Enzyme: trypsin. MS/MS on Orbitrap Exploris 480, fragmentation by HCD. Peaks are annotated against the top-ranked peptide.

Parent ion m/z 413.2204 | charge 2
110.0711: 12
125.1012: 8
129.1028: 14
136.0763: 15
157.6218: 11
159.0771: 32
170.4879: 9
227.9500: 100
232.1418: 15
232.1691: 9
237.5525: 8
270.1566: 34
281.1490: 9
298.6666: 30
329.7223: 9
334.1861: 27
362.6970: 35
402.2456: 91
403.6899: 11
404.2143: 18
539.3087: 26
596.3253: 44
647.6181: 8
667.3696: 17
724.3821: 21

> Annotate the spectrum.
232.1418,y2+ +GR
402.2456,y4+ +GI
539.3087,y5+ +H
270.1566,y5++
596.3253,y6+ +G
298.6666,y6++
667.3696,y7+ +A
334.1861,y7++
724.3821,y8+ +G
362.6970,y8++
159.0771,b2+ +TG
404.2143,p-H2O++
110.0711,imm(H)

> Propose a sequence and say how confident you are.
TGAGHGIGR (99%)